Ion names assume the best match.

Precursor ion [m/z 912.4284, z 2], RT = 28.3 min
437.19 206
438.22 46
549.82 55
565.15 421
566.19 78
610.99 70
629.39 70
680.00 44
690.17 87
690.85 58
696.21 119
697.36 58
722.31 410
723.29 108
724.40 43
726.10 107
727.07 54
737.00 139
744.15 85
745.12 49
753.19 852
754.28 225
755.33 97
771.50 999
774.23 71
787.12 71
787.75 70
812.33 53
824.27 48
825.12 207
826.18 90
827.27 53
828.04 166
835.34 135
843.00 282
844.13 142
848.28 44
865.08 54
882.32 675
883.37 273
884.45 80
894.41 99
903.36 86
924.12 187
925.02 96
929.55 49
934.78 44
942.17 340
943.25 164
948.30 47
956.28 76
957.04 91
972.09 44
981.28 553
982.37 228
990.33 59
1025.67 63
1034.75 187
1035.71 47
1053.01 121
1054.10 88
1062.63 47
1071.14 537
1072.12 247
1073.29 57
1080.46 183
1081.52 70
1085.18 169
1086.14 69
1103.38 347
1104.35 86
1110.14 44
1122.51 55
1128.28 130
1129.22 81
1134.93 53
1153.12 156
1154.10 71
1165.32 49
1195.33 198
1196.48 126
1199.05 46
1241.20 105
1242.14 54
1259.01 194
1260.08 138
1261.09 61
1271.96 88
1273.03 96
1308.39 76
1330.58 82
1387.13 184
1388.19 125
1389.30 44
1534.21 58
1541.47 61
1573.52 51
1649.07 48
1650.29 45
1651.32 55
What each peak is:
437.19,y3
565.15,y4
696.21,y5
753.19,y6
882.32,y7
981.28,y8
1080.46,y9
1195.33,y10
1308.39,y11
812.33,y14^2
744.15,b7
942.17,b9
1071.14,b10
1128.28,b11
726.10,b7-H2O
825.12,b8-H2O
903.36,precursor-H2O^2
438.22,y3 isotope
566.19,y4 isotope
697.36,y5 isotope
727.07,b7-H2O isotope
745.12,b7 isotope
754.28,y6 isotope
826.18,b8-H2O isotope
883.37,y7 isotope
943.25,b9 isotope
982.37,y8 isotope
1072.12,b10 isotope
1081.52,y9 isotope
1129.22,b11 isotope
1196.48,y10 isotope
Likeliest peptide: SLADELDVVEGMQFDR
Reliability: 99%
Next best: nothing close
Modified residues: none; Molecular formula: C77H122N20O29S; Theoretical neutral mass: 1822.8407 Da; Bonds covered: 10 of 15; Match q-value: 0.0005; Neutral mass: 1822.842 Da; Order not shown by the fragments: S1-L2, A3-E5, F14-R16

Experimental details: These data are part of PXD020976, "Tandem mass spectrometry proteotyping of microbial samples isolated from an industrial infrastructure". Enzyme: trypsin. Instrument | LTQ Orbitrap. Low-resolution MS/MS; allow 0.5 m/z on fragment masses.